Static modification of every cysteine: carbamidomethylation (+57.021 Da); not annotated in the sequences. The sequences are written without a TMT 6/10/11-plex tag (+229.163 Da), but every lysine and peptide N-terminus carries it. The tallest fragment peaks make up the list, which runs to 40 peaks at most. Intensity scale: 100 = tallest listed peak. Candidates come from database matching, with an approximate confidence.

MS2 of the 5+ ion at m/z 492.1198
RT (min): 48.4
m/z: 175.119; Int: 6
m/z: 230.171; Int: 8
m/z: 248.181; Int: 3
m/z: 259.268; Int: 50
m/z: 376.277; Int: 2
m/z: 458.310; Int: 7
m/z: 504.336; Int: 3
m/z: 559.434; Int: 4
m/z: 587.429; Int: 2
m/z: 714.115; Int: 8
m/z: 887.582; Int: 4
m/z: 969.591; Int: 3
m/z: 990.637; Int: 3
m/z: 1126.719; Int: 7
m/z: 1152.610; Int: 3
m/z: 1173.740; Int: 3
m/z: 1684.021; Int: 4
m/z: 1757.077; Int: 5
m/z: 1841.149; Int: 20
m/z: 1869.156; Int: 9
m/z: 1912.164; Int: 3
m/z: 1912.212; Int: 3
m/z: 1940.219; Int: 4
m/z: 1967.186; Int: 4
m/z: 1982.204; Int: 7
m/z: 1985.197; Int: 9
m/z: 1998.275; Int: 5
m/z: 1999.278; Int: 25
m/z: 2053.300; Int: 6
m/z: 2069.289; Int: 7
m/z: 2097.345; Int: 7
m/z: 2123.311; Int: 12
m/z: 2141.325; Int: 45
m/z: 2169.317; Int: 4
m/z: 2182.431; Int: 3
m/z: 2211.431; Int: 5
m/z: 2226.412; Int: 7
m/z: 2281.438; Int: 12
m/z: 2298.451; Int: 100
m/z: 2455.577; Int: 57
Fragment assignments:
175.119: y1 +R
458.310: y4 +VLA
1126.719: y8
1757.077: y12
587.429: b1 +K
1999.278: b10
2211.431: b12 +VL
559.434: a1
230.171: intact tag
Proposed sequence: KISEGKPVKDVLAR
ID confidence: strong
Share of listed intensity explained: 14%
From protein: Alkaline phosphatase 4 (phoA, P19406)
Location: 363-376
Species: Bacillus subtilis
Order not fixed by the main ion series: S3-K6, P7-D10, V11-L12

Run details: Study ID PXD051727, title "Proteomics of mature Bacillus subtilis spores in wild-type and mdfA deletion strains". Sample organism: Bacillus subtilis PY79. Digestion: trypsin. Note that the instrument was Orbitrap Fusion.